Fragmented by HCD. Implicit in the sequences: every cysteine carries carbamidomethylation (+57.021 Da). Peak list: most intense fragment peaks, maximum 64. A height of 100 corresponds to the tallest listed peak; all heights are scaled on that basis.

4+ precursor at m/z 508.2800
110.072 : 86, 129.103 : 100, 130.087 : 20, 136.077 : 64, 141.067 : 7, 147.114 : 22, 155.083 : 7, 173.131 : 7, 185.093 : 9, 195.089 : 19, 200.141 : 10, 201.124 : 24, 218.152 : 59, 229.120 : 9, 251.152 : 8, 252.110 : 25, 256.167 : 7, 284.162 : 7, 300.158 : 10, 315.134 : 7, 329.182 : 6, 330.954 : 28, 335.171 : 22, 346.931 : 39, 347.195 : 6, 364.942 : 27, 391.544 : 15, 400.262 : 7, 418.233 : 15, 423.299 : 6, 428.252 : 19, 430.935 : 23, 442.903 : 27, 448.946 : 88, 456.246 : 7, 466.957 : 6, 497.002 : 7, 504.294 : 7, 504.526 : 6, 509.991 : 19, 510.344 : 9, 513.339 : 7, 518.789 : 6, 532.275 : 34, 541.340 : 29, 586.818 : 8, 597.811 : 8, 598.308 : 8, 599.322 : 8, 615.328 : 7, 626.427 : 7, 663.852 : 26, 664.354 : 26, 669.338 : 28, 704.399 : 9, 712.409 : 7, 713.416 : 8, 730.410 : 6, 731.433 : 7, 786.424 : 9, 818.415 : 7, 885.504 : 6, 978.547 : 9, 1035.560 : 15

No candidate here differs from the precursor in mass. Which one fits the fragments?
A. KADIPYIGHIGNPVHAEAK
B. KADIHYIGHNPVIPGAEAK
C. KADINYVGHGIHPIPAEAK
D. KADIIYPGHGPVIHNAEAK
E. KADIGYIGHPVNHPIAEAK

Answer: D
For the b and y ions, the match counts are 10 for A, 6 for B, 6 for C, 18 for D and 7 for E.

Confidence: 99%
Assigned peaks:
- imm H, 110.07
- y1-H2O, 129.10
- y1-NH3, 130.09
- imm Y, 136.08
- y1, 147.11
- int PG, 155.08
- int GH, 195.09
- b2, 200.14
- y2-NH3, 201.12
- y2, 218.15
- int DI, 229.12
- int IH, 251.15
- int HN, 252.11
- int ADI, 300.16
- int NAE, 315.13
- y3-H2O, 329.18
- y6^2, 335.17
- y3, 347.20
- y11^3, 391.54
- y4, 418.23
- b4, 428.25
- y13^3, 442.90
- a5, 513.34
- y5, 532.28
- b5, 541.34
- y11^2, 586.82
- y12^2, 615.33
- y13^2, 663.85
- y13^2+i, 664.35
- y6, 669.34
- b6, 704.40
- y9, 978.55
- y10, 1035.56